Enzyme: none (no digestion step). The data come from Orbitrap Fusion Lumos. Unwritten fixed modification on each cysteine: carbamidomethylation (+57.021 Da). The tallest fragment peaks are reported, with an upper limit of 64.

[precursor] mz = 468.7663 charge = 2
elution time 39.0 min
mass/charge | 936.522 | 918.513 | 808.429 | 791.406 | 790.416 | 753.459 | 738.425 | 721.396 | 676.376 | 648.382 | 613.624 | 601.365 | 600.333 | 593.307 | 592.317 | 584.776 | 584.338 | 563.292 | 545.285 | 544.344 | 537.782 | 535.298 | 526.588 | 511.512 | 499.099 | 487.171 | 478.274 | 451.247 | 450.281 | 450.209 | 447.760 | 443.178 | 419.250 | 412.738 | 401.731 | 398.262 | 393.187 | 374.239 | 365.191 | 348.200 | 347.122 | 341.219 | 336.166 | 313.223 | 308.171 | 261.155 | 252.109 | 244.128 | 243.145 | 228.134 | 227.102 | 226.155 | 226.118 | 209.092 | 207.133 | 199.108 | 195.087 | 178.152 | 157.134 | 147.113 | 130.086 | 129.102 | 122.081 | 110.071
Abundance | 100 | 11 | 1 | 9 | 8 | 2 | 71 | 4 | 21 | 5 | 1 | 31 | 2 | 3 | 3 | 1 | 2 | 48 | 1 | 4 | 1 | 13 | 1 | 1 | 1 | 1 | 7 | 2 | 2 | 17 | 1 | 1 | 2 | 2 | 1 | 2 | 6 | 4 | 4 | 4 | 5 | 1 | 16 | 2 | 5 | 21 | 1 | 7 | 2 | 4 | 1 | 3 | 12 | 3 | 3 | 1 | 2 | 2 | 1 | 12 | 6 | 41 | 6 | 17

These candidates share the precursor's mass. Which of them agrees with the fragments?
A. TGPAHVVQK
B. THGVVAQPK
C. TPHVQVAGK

C - TPHVQVAGK.

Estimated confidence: high
Fragment matches:
110.07  imm H
129.10  y1-H2O
130.09  y1-NH3
147.11  y1
199.11  b2
228.13  internal VAG
308.17  a3
336.17  b3
365.19  internal HVQ
374.24  y4
535.30  a5
545.29  b5-H2O
563.29  b5
584.34  y6-NH3
601.37  y6
721.40  y7-NH3
738.43  y7
790.42  b8
936.52  p